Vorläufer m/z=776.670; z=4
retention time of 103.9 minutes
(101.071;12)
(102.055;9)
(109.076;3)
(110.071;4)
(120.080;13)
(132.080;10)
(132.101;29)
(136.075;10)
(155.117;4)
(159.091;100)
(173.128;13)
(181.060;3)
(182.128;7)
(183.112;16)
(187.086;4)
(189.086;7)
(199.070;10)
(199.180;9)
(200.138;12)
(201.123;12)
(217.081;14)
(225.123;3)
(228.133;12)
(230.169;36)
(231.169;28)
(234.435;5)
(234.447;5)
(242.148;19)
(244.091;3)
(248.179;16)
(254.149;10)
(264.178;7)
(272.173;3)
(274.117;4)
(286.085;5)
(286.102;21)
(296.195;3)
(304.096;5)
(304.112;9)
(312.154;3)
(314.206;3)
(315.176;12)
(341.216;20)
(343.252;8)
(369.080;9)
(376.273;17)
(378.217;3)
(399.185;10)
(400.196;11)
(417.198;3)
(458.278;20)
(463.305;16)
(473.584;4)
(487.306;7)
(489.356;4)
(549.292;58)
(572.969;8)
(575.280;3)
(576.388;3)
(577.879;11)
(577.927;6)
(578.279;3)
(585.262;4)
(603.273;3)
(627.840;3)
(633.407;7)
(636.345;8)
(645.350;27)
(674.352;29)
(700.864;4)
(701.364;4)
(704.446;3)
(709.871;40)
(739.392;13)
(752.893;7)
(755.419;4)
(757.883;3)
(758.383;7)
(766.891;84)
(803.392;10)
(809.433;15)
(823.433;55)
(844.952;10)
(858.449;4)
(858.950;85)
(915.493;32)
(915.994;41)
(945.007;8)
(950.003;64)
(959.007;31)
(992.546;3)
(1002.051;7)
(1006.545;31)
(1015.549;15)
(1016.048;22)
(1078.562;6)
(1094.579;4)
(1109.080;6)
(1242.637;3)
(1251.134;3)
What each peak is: 159.091 immonium W, 858.950 b11++, 766.891 b9++, 950.003 b13-H2O++, 823.433 b10++, 915.994 b12++ isotope, 709.871 b8++, 230.169 cleaved tag, 915.493 b12++, 1006.545 b14-H2O++, 959.007 b13++, 132.101 y1+, 674.352 b4+, 231.169 y2+, 645.350 b7++, 1016.048 b14++ isotope, 286.102 SES-H2O internal, 458.278 b2+, 341.216 y3-H2O+, 242.148 IQ internal, 183.112 LS-H2O internal, 1015.549 b14++, 217.081 DT internal, 173.128 LS-CO internal, 200.138 NL-CO internal, 201.123 LS internal, 228.133 NL internal, 101.071 immonium Q, 803.392 b5+, 199.070 DT-H2O internal, 304.112 SES internal, 102.055 immonium E, 343.252 b1+, 636.345 b7-H2O++, 758.383 b9-NH3++, 189.086 DT-CO internal, 487.306 EK[TMT6plex] internal, 701.364 b8-NH3++, 274.117 WS internal, 700.864 b8-H2O++, 417.198 SESL internal, 757.883 b9-H2O++, 244.091 EN internal, 1251.134 b18-H2O++, 314.206 LSL internal, 296.195 LSL-H2O internal
Best match: [TMT6plex]-LDTDEEK[TMT6plex]ENLALSLWSESLIQVL - 0.99
PTMs: a TMT 6/10/11-plex tag on the N-terminus and a TMT 6/10/11-plex tag on K7 | Elemental formula: C133[13C]8H229N29[15N]2O46 | Share of listed intensity explained: 71% | Bond coverage: 14 of 22 | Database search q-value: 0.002 | Source protein: Ribosomal oxygenase 2 (Riox2, Q8CD15) | Location: 443-465 | Stretches of unproven order: T3-D4, E6-K7, W15-Q21

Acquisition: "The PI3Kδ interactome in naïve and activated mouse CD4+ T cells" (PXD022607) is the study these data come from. The biological source of the sample is Mus musculus. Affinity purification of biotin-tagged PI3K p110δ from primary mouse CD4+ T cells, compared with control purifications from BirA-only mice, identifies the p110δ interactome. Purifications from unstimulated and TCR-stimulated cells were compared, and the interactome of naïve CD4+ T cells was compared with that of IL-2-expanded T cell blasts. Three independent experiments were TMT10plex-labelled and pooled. Experimental condition: material: CD4+ T cell blasts; extract: streptavidin affinity purification; mixed: p110δ-AviTag vs control pull-down, unstimulated vs TCR-stimulated. The protease here was trypsin. Which instrument and fragmentation? Q Exactive Plus and HCD.